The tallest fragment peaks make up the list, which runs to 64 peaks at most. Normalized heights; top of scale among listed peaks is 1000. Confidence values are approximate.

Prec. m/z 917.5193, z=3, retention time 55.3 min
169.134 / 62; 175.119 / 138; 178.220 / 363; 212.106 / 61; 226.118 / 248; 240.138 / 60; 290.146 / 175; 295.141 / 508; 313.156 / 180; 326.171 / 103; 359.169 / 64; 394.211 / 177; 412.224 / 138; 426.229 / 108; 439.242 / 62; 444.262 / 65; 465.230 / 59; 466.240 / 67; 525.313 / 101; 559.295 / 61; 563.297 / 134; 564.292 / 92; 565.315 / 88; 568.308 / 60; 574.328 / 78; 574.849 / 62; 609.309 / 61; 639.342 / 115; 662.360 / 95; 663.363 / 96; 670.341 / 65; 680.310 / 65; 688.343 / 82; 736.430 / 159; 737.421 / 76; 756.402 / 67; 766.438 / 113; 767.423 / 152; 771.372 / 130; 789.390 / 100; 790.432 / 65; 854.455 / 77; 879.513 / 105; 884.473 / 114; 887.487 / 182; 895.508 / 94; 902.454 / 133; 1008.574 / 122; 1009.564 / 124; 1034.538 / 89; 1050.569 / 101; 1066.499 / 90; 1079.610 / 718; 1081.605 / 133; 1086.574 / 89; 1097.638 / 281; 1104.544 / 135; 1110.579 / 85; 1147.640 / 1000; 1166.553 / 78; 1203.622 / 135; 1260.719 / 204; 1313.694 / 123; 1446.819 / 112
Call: LAQKPVEIEAPQSVLPNTVFETIVK
Est. probability: 0.90
Not ruled out: none found
PTMs: none | Theoretical neutral mass: 2749.5266 Da | Intensity explained: 33% | Bonds covered: 10 of 24 | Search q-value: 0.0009 | Protein match: Cytochrome f (petA, M9PQX6) | Measured neutral mass: 2749.536 Da | Peptide ends: one end was not made by the enzyme
Assignments:
y6 736.430
y9 1050.569
y10 1147.640
y10^2 574.328
y11 1260.719
y13 1446.819
b7 766.438
b8 879.513
b9 1008.574
b10 1079.610
b20^2 1081.605
y10-H2O^2 565.315
int(PVE) 326.171

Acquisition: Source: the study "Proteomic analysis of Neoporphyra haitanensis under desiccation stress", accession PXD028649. The sample was obtained from Pyropia haitanensis. enzyme=trypsin. Recorded with HCD fragmentation (instrument: Orbitrap Fusion Lumos).